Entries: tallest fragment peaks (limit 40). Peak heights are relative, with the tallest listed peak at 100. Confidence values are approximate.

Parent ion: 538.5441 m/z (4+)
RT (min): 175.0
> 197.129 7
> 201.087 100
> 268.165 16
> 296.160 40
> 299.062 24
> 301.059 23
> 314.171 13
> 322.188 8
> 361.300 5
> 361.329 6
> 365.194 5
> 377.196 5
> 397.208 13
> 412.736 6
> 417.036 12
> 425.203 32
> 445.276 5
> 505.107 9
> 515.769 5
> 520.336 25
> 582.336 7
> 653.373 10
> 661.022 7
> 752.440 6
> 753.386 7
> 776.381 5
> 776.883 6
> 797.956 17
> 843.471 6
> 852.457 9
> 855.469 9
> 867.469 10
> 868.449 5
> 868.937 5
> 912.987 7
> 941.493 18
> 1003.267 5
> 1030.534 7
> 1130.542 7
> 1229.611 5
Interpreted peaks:
- 365.194: internal HNI
- 445.276: y4
- 515.769: y9^2
- 582.336: y5
- 653.373: y6
- 661.022: y18^3
- 752.440: y7
- 797.956: y14^2
- 855.469: y15^2
- 867.469: y8
- 912.987: y16^2
- 941.493: y17^2
- 1030.534: y9
Sequence: AVVGDDPLRVVYDVAHNIAK
Confidence: 0.99
Could also be: none in contention
Molecular formula: C96H155N27O29 | Theoretical neutral mass: 2150.1484 Da | Mass error: -0.5 ppm | Bond coverage: 11 of 19 | Species: Chlorobaculum tepidum | Order not shown by the fragments: A1-V2, P7-V11, N17-K20

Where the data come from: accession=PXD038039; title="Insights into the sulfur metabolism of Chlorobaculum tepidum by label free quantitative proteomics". The sample under study is from Chlorobaculum tepidum TLS. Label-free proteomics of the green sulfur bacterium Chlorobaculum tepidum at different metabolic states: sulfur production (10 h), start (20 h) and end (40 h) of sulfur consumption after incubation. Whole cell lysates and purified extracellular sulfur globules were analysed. Sample details: material: whole cell lysate; time: 40 hours post incubation. Protease: trypsin. How were the ions fragmented? By HCD.